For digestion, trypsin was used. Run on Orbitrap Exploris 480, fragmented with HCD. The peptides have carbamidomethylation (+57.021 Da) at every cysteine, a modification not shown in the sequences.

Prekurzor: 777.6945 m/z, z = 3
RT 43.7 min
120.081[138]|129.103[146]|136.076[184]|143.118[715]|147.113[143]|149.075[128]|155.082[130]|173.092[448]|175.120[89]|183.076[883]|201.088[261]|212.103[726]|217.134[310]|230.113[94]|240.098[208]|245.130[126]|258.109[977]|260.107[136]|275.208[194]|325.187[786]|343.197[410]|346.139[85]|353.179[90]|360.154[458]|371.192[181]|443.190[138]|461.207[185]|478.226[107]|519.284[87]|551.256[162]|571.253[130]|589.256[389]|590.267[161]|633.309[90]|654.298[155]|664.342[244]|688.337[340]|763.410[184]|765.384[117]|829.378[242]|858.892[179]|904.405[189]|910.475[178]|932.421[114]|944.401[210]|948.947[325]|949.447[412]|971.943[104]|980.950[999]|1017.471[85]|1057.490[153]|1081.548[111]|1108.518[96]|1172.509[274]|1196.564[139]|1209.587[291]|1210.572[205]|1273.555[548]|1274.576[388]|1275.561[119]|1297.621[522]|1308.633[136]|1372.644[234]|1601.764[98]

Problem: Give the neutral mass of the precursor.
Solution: (m/z − 1.00728) × 3 = 2330.062 Da.

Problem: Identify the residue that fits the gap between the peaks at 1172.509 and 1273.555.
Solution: gap=101.046; residue=threonine (T); residue mass=101.048

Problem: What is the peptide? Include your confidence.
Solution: EAGIPFDTQVTDIDYM(ox)EDKK
Estimated confidence: 0.99

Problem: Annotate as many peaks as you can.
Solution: 120.081 immonium F | 129.103 y1-H2O | 136.076 immonium Y | 147.113 y1 | 173.092 a2 | 183.076 b2-H2O | 201.088 b2 | 217.134 int PF-CO | 230.113 a3 | 240.098 b3-H2O | 245.130 int PF | 258.109 b3 | 275.208 y2 | 343.197 a4 | 353.179 b4-H2O | 360.154 int PFD | 371.192 b4 | 519.284 y4 | 765.384 y6-CH4SO | 829.378 y6 | 858.892 y14++ | 932.421 y15++ | 944.401 y7 | 948.947 y16-CH4SO++ | 949.447 y16-CH4SO++ 13C | 971.943 y16-H2O++ | 980.950 y16++ | 1057.490 y8 | 1108.518 y9-CH4SO | 1172.509 y9 | 1273.555 y10 | 1274.576 b12 | 1308.633 y11-CH4SO | 1372.644 y11 | 1601.764 y13

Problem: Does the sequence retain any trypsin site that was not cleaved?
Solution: The enzyme failed to cut after K19, giving a count of 1.